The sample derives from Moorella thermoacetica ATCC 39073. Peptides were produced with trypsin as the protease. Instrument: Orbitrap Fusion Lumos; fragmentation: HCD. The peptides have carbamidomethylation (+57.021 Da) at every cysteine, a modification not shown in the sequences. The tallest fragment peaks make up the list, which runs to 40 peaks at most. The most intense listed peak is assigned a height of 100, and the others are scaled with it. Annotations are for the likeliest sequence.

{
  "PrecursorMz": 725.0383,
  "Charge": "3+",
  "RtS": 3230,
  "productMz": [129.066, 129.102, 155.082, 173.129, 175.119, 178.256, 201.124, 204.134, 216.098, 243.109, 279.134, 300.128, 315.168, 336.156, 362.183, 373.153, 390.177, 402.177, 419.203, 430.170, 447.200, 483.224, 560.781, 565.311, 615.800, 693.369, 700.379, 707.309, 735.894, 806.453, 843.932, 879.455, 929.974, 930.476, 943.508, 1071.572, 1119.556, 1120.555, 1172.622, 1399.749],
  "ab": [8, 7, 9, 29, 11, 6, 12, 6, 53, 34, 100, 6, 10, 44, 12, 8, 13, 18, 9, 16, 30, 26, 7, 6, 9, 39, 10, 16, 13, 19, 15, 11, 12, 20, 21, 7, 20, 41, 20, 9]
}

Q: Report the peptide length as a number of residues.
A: The peptide has 21 residues.

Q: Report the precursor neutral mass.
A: Evaluating 3 × (m/z − 1.00728) gives 2172.093 Da.

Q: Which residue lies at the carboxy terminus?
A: Arginine, R.

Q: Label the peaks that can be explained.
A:
216.098  b2
693.369  y6
943.508  y8
1172.622  y10
930.476  y18^2 isotope
806.453  y7
843.932  y16^2
735.894  y14^2
929.974  y18^2
879.455  y17^2
175.119  y1
700.379  y13^2
315.168  b3
1399.749  y13
1071.572  y9
565.311  y4

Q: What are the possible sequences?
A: TNVTASEAGGITQHIGAYQVR 0.99

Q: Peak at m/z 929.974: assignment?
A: Ion y18^2 is the peak at m/z 929.974: the last 18 residues (TASEAGGITQHIGAYQVR), charge 2+.

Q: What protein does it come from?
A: Translation initiation factor IF-2 (infB, Q2RJM5), residues 428 to 448; number of other genes with the same peptide: 1.

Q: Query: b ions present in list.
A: b2 and b3.

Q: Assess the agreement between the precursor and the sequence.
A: The expected m/z is 725.0381, making the error +0.3 ppm.